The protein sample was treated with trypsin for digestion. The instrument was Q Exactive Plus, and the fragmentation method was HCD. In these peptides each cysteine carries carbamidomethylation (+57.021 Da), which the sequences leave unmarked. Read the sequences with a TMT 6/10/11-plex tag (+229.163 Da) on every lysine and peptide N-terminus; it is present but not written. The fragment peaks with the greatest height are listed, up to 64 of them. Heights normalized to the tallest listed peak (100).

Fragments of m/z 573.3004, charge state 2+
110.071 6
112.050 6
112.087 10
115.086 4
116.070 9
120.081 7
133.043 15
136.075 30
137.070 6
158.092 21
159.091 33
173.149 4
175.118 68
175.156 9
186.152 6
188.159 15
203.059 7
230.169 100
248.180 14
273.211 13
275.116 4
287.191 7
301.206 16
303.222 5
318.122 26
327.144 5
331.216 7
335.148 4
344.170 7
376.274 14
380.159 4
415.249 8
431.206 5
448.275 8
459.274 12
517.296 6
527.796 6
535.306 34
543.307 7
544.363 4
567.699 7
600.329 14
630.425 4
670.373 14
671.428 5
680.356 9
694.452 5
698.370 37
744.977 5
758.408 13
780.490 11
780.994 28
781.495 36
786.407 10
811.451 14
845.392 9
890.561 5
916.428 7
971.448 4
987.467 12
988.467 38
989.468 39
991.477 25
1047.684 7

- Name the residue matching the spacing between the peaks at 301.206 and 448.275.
  The peaks are 147.069 apart, matching phenylalanine (F) with residue mass 147.068.

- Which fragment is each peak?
  175.118	y1 +R
335.148	y2 +C
845.392	y6
301.206	b1 +A
448.275	b2 +F
535.306	b3 +S
698.370	b4 +Y
811.451	b5 +I
158.092	y1-NH3
318.122	y2-NH3
431.206	y3-NH3
517.296	b3-H2O
680.356	b4-H2O
273.211	a1
670.373	a4
112.087	R-NH3 immonium
120.081	F immonium
133.043	C(cam) immonium
136.075	Y immonium
230.169	intact tag

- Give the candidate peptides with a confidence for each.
  AFSYICR
ID confidence: high, 99%

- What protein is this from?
  Protein numb homolog (Numb, Q9QZS3), residues 126 to 132 (not unique: other genes encoding it, 1).